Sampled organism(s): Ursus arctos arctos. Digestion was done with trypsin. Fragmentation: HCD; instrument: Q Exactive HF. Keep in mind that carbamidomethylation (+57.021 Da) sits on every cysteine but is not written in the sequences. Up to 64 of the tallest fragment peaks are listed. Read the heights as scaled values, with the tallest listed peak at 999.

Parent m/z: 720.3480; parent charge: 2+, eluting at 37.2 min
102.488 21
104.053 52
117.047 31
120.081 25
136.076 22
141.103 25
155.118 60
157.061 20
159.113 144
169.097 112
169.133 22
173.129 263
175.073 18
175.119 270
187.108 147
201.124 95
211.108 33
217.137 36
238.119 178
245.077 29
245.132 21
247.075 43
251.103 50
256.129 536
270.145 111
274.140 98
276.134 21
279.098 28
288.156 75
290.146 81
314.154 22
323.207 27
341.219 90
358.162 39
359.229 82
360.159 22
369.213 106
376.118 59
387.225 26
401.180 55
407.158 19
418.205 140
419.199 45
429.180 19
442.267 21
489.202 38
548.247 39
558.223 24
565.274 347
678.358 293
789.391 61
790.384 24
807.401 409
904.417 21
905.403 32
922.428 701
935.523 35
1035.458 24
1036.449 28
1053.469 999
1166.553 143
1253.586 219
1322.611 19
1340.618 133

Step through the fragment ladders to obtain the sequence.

Charge 2+ and m/z 720.3480 put the neutral mass of the precursor at 1438.681 Da.

Here is the y series, read from the C-terminus and starting from water plus a proton (19.018):
y1 175.119: +156.101 = R
y2 290.146: +115.027 = D
y3 418.205: +128.059 = Q
y4 565.274: +147.069 = F
y5 678.358: +113.084 = L/I
y6 807.401: +129.043 = E
y7 922.428: +115.027 = D
y8 1053.469: +131.041 = M
y9 1166.553: +113.084 = L/I
y10 1253.586: +87.033 = S
y11 1340.618: +87.032 = S
MH+ exceeds the last y ion by 99.07, corresponding to V

b ladder, starting at 1.007 for a proton, read from the N-terminus:
b2 187.108: +186.101 = perhaps S + V (order unknown)
b3 274.140: +87.032 = S
b4 387.225: +113.085 = L/I

The peptide assignment is VSSIMDELFQDR, for which the calculated mass is 1438.676 Da. The steps do not tell L from I, so the letters chosen there are not shown by the ladders.

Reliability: almost certain, 99%
Interpreted peaks:
175.119,y(1)+
290.146,y(2)+
418.205,y(3)+
565.274,y(4)+
678.358,y(5)+
807.401,y(6)+
922.428,y(7)+
1053.469,y(8)+
1166.553,y(9)+
1253.586,y(10)+
1340.618,y(11)+
187.108,b(2)+
274.140,b(3)+
387.225,b(4)+
401.180,y(3)-NH3+
548.247,y(4)-NH3+
789.391,y(6)-H2O+
904.417,y(7)-H2O+
905.403,y(7)-NH3+
1035.458,y(8)-H2O+
1036.449,y(8)-NH3+
1322.611,y(11)-H2O+
169.097,b(2)-H2O+
256.129,b(3)-H2O+
369.213,b(4)-H2O+
159.113,a(2)+
359.229,a(4)+
157.061,int(SS-H2O)
173.129,int(SI-CO)
175.073,int(SS)
201.124,int(SI)
217.137,int(IM-CO)
245.077,int(DE)
245.132,int(IM)
247.075,int(MD)
270.145,int(SSI-H2O)
276.134,int(FQ)
288.156,int(SSI)
358.162,int(DEL)
360.159,int(IMD)
376.118,int(MDE)
419.199,int(SSIM)
489.202,int(IMDE)
104.053,Imm-M
120.081,Imm-F